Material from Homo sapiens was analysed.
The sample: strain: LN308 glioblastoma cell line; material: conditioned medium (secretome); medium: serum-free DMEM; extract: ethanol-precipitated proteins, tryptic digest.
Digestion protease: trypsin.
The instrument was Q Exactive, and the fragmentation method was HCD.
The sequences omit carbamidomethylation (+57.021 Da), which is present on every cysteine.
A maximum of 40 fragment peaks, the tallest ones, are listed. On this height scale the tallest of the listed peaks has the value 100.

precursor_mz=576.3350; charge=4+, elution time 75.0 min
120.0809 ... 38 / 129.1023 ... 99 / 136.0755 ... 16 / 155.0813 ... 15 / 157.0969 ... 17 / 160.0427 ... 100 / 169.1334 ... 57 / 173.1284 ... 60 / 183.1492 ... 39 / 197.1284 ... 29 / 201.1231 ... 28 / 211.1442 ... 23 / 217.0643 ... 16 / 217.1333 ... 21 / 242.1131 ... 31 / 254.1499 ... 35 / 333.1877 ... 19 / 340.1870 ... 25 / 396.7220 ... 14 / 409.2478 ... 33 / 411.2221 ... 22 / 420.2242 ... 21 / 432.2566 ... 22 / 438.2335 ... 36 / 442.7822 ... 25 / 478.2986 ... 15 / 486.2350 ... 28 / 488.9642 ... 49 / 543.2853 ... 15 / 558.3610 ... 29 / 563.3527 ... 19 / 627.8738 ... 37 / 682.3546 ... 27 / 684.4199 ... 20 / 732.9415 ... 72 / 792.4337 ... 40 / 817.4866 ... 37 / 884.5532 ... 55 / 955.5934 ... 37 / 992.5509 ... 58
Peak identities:
* 558.3610 = y5+
* 884.5532 = y8+ +PTK
* 442.7822 = y8++
* 955.5934 = y9+ +A
* 478.2986 = y9++
* 563.3527 = y11++ +AV
* 627.8738 = y12++ +E
* 684.4199 = y13++ +L
* 732.9415 = y14++ +P
* 488.9642 = y14+++
* 157.0969 = b2+ +GV
* 254.1499 = b3+ +P
* 432.2566 = b5-H2O+
* 129.1023 = a2+
* 155.0813 = int. PG
* 169.1334 = int. VP-CO
* 183.1492 = int. PL-CO
* 197.1284 = int. VP
* 211.1442 = int. PL
* 242.1131 = int. PGS
* 340.1870 = int. PLE
* 411.2221 = int. PLEA
* 438.2335 = int. PVPGS
* 486.2350 = int. PGSPF
* 120.0809 = imm. F
Plausible peptides: {"GVPVPGSPFPLEAVAPTKPSKVK": "90%"}
PTMs: none
Elemental formula: C108H176N26O29
Explained intensity: 63%
Cleavages seen: 9 of 22
Source protein: Filamin-A (FLNA, P21333)
Protein positions: 1049-1071
Species: Homo sapiens
Measured neutral mass: 2301.311 Da
Termini: one end was not made by the enzyme
Residues whose order the peaks leave open: G1-V2, V4-F9, A13-V14, P16-K18, P19-K23